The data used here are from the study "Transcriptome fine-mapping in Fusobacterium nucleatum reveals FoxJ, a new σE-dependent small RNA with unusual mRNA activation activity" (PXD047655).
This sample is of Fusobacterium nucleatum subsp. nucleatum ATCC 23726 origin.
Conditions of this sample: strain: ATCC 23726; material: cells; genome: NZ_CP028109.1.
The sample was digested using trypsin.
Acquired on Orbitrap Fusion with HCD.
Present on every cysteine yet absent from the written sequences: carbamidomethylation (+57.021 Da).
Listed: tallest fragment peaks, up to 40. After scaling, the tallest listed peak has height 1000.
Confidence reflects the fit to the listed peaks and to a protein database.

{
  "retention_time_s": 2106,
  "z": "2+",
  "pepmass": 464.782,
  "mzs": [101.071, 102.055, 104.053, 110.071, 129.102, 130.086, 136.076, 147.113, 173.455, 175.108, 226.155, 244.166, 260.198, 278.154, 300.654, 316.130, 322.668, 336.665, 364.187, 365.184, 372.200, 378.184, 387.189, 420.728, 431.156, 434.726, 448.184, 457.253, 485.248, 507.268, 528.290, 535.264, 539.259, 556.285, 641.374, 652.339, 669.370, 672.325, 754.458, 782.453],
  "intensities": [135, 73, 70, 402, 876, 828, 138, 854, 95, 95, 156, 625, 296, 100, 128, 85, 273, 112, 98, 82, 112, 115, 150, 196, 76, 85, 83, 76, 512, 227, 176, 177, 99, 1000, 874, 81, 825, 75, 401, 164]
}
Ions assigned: y1 at 147.11, y2 at 260.20, b4 at 485.25, b5 at 556.29, b6 at 669.37, b7 at 782.45, y1-H2O at 129.10, y1-NH3 at 130.09, b5-NH3 at 539.26, b6-NH3 at 652.34, a4 at 457.25, a5 at 528.29, a6 at 641.37, a7 at 754.46, imm(Q) at 101.07, imm(E) at 102.06
Matches:
  RAQEAILK: 0.95
Formula: C40H73N13O12
Monoisotopic mass: 927.5502 Da
Explained intensity: 66%
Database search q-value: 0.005
Protein match: ABC transporter, ATP-binding protein (rbsA, D5RDK3)
Protein positions: 137-144
Taxon: Fusobacterium nucleatum
Measured neutral mass: 927.549 Da